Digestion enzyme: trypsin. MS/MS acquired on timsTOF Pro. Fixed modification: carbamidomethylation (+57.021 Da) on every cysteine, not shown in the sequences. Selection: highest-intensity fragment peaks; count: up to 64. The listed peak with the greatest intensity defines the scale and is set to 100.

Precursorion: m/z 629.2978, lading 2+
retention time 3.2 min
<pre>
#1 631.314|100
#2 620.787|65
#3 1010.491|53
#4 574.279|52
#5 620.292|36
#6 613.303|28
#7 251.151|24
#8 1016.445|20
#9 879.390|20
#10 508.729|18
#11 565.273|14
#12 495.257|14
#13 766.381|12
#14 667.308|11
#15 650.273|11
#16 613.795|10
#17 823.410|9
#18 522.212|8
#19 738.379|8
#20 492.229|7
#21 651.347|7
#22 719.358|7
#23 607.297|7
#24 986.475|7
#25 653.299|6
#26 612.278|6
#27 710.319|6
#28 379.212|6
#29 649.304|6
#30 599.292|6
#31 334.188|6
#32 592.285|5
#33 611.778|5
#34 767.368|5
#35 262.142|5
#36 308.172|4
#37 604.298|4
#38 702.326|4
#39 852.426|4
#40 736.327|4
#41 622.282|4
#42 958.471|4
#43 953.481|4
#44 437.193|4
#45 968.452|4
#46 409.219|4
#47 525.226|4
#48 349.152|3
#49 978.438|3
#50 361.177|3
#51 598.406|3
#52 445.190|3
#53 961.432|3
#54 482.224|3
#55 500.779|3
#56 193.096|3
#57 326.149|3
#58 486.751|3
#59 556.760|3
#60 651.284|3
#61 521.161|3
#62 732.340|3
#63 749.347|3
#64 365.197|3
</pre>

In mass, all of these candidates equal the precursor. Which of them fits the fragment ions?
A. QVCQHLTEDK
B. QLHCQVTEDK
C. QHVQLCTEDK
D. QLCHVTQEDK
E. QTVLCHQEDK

It is B, QLHCQVTEDK.

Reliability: 0.99
Peak identities:
- p-NH3²⁺, 620.79
- y5-NH3, 574.28
- p-H2O²⁺, 620.29
- int. LH, 251.15
- y8, 1016.45
- y7, 879.39
- y8²⁺, 508.73
- y9²⁺, 565.27
- b6, 766.38
- b5, 667.31
- b5-NH3, 650.27
- b4-NH3, 522.21
- a6, 738.38
- y4, 492.23
- y6, 719.36
- b3, 379.21
- b5-H2O, 649.30
- y2, 262.14
- y6-NH3, 702.33
- int. HCQV, 525.23
- b8-H2O, 978.44
- y9-NH3²⁺, 556.76
- b6-NH3, 749.35